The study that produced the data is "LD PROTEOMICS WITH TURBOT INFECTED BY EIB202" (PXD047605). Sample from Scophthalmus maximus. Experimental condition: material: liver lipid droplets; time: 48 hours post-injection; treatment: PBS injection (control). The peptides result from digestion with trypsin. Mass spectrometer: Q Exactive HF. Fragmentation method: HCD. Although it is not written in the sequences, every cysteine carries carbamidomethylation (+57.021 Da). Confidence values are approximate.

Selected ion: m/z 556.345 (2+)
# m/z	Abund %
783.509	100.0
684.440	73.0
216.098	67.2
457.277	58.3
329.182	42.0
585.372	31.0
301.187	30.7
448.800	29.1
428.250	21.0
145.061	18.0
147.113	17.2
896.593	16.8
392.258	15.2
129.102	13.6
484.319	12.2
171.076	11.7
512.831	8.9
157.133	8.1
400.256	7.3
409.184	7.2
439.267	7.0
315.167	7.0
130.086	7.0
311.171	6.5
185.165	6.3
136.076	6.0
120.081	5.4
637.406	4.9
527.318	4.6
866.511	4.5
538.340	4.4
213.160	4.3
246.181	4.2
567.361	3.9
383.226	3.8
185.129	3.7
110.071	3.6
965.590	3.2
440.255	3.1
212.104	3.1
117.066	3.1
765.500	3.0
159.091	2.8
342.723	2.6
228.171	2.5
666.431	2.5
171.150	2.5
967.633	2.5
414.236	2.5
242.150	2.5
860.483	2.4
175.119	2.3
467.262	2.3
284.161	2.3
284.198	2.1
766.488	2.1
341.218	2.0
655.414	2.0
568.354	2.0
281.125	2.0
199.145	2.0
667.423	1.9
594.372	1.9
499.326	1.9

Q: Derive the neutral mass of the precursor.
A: The calculation (m/z − 1.00728) × 2 returns 1110.675 Da.

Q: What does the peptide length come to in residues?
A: Number of residues: 11.

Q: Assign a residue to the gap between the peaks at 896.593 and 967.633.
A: The step is 71.040; alanine (A) has residue mass 71.037 and matches it.

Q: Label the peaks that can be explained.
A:
* 147.113 = y1
* 246.181 = y2
* 457.277 = y4
* 585.372 = y5
* 684.440 = y6
* 342.723 = y6++
* 783.509 = y7
* 392.258 = y7++
* 896.593 = y8
* 448.800 = y8++
* 967.633 = y9
* 484.319 = y9++
* 512.831 = y10++
* 145.061 = b2
* 216.098 = b3
* 329.182 = b4
* 428.250 = b5
* 527.318 = b6
* 655.414 = b7
* 866.511 = b9
* 129.102 = y1-H2O
* 130.086 = y1-NH3
* 228.171 = y2-H2O
* 439.267 = y4-H2O
* 440.255 = y4-NH3
* 766.488 = y7-NH3
* 311.171 = b4-H2O
* 637.406 = b7-H2O
* 117.066 = a2
* 301.187 = a4
* 400.256 = a5
* 499.326 = a6
* 157.133 = internal AI-CO
* 171.150 = internal VV-CO
* 185.129 = internal AI
* 185.165 = internal IV-CO
* 199.145 = internal VV
* 212.104 = internal PN
* 213.160 = internal IV
* 242.150 = internal GAI
* 284.198 = internal AIV
* 341.218 = internal GAIV

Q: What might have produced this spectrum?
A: SGAIVVKPNVK 0.99

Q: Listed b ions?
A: b2, b3, b4, b5, b6, b7 and b9.

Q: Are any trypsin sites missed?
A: None present.